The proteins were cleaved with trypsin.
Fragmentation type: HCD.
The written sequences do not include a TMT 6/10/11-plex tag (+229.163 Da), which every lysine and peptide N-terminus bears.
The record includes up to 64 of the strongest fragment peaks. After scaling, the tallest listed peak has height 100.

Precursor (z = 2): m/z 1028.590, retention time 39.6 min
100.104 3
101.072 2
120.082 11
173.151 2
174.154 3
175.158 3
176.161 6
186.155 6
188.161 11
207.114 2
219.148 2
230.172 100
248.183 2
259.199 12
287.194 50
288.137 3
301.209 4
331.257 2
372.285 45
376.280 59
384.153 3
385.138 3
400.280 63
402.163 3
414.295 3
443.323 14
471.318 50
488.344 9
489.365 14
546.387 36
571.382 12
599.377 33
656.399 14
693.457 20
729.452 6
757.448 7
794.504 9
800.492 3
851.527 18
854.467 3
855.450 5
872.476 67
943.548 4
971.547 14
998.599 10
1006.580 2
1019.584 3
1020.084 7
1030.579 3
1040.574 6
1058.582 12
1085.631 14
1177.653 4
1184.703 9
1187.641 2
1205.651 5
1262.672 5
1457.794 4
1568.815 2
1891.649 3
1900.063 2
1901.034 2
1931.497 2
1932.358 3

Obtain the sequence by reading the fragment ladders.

The precursor m/z of 1028.590 at charge 2+ translates to a neutral mass of 2055.165 Da.

From the C-terminus, the y series, with water plus one proton (19.018) as its origin:
y1 376.280: +357.262 = K(+229.16)
y2 489.365: +113.085 = L/I
y3 546.387: +57.022 = G
y4 693.457: +147.070 = F
y5 794.504: +101.047 = T
y6 851.527: +57.023 = G
y7 998.599: +147.072 = F
y8 1085.631: +87.032 = S
y9 1184.703: +99.072 = V
y 1457.794: +273.091 = a gap that this step does not resolve
Delta (MH+ - last y): 598.38 = a gap that this step does not resolve

The b ladder begins at 1.007 (a proton) and is read from the N-terminus:
b1 287.194: +286.187 = G with the terminal +229.16
b2 400.280: +113.086 = L/I
b3 471.318: +71.038 = A
b4 599.377: +128.059 = Q
b5 656.399: +57.022 = G
b6 757.448: +101.049 = T
b7 872.476: +115.028 = D
b8 971.547: +99.071 = V
b9 1058.582: +87.035 = S
b10 1205.651: +147.069 = F
b11 1262.672: +57.021 = G

The match is GLAQGTDVSFGTFGLK (calculated mass 2055.141 Da). Telling L from I takes more than these masses.

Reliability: high
Identified fragments: 101.072 Q immonium; 120.082 F immonium; 230.172 intact tag; 259.199 a1; 287.194 b1; 372.285 a2; 376.280 y1; 400.280 b2; 443.323 a3; 471.318 b3; 489.365 y2; 546.387 y3; 571.382 a4; 599.377 b4; 656.399 b5; 693.457 y4; 729.452 a6; 757.448 b6; 794.504 y5; 851.527 y6; 854.467 b7-H2O; 855.450 b7-NH3; 872.476 b7; 943.548 a8; 971.547 b8; 998.599 y7; 1019.584 precursor-H2O++; 1020.084 precursor-NH3++; 1030.579 a9; 1040.574 b9-H2O; 1058.582 b9; 1085.631 y8; 1177.653 a10; 1184.703 y9; 1187.641 b10-H2O; 1205.651 b10; 1262.672 b11; 1457.794 y12